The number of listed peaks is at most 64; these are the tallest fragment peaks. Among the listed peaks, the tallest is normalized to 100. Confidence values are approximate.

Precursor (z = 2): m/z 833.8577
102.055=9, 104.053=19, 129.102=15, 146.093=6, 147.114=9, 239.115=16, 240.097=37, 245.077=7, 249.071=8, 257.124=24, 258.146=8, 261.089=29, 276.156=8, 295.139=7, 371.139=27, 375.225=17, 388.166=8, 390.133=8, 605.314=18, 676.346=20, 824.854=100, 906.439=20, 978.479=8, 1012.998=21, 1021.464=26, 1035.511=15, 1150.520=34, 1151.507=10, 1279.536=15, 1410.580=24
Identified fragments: 824.854 is prec-H2O 2+; 240.097 is b2-NH3; 1150.520 is y10; 261.089 is ME internal; 371.139 is b3-NH3; 1021.464 is y9; 1410.580 is y12; 257.124 is b2; 906.439 is y8; 676.346 is y6; 104.053 is immonium M; 605.314 is y5; 375.225 is y3; 239.115 is b2-H2O; 1279.536 is y11; 129.102 is y1-H2O; 102.055 is immonium E; 147.114 is y1; 390.133 is MEE internal; 276.156 is y2; 258.146 is y2-H2O; 388.166 is b3; 245.077 is ED internal
Interpretation: QQMEEDTEATEVEK
Certainty: confident
Monoisotopic mass: 1665.7040 Da
Protein: Lysophospholipase, putative (BN1205_033790, B9QG70)
Residues: 111-124
Precursor neutral mass: 1665.701 Da

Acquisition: Sample organism: Toxoplasma gondii RH. Recorded for this sample: strain: RH Δku80 TATi; material: tachyzoites; treatment: biotin; dose: 150 µM; time: 24 h; medium: ED1 medium in human foreskin fibroblasts; extract: streptavidin pulldown. Digested with trypsin. The measurements were made on Q Exactive.